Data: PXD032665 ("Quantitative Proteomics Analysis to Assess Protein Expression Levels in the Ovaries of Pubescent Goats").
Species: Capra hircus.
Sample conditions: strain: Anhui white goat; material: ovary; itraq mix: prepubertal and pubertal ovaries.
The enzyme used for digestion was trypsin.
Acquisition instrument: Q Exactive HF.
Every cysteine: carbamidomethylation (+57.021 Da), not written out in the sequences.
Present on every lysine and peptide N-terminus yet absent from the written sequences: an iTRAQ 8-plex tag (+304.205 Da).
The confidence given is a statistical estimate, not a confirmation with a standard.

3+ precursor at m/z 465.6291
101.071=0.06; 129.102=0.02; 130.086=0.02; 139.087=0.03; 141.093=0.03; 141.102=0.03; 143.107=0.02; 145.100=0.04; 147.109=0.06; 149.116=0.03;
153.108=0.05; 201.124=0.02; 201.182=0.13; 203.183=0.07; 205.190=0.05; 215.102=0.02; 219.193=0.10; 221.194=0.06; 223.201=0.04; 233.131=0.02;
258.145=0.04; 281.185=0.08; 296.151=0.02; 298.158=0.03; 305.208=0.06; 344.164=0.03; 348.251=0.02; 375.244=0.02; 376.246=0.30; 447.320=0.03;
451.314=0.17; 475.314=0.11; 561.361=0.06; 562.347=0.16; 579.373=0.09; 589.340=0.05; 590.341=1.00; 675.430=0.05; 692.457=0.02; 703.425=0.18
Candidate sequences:
1) AVDLIQK (confidence 99%)
Formula: C49[13C]14H111N15[15N]2O17
Calculated monoisotopic mass: 1393.8754 Da
Precursor neutral mass: 1393.865 Da
Stretches of unproven order: none
Peaks accounted for: 590.341 -> b3; 376.246 -> b1; 703.425 -> b4; 451.314 -> y1; 562.347 -> a3; 475.314 -> b2; 579.373 -> y2; 561.361 -> y2-H2O; 101.071 -> imm(Q); 305.208 -> cleaved tag; 675.430 -> y3-NH3; 447.320 -> a2; 348.251 -> a1; 215.102 -> internal-VD; 692.457 -> y3